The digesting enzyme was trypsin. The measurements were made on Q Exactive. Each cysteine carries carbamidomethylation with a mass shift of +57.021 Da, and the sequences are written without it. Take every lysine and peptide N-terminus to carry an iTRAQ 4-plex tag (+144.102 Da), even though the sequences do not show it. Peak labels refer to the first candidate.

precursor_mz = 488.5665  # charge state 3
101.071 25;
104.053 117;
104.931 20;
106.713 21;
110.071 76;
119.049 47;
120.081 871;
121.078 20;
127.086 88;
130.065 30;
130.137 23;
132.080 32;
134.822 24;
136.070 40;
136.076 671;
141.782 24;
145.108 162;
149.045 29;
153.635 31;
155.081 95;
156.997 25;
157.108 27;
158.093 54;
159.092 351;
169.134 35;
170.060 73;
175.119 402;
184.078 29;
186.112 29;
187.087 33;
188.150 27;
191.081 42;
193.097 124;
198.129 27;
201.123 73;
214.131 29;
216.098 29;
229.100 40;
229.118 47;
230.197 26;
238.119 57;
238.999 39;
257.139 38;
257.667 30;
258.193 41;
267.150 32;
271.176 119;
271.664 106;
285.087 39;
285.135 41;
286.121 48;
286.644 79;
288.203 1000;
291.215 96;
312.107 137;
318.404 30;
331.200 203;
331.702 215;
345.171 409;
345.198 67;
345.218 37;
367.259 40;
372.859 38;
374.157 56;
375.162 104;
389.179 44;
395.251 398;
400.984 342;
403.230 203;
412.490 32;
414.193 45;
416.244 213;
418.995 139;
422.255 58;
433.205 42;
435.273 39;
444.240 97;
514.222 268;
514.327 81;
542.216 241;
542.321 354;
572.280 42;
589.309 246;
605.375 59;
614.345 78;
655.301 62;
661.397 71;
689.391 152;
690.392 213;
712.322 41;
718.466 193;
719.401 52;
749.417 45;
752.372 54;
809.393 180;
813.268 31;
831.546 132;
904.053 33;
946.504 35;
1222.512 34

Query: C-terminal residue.
R (arginine).

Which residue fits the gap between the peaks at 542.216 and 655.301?
The spacing comes out at 113.085. That corresponds to leucine or isoleucine (L/I), residue mass 113.084.

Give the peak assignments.
104.053 is immonium M | 136.076 is immonium Y | 145.108 is intact tag | 157.108 is y1-H2O | 158.093 is y1-NH3 | 159.092 is immonium W | 175.119 is y1 | 201.123 is int DI-CO | 229.118 is int DI | 271.176 is y2-NH3 | 286.644 is y4-NH3^2 | 288.203 is y2 | 312.107 is b1 | 345.171 is b2-H3PO4 | 403.230 is y3 | 444.240 is b3-H3PO4 | 514.222 is a3 | 542.216 is b3 | 572.280 is y4-NH3 | 589.309 is y4 | 614.345 is b5-H3PO4 | 655.301 is b4 | 712.322 is b5 | 752.372 is y5 | 809.393 is y6

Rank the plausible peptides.
1. S(+79.97)MVLGYWDIR, probability 0.99

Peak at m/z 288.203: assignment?
The ion at m/z 288.203 is y2, corresponding to the last 2 residues (IR), charge 1+.

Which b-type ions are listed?
b1, b3, b4 and b5.

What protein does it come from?
Glutathione S-transferase Mu 5 (Gstm5, P48774), residues 5 to 14.

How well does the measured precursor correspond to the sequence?
The calculated value is m/z 488.5673, and the resulting error is -1.7 ppm.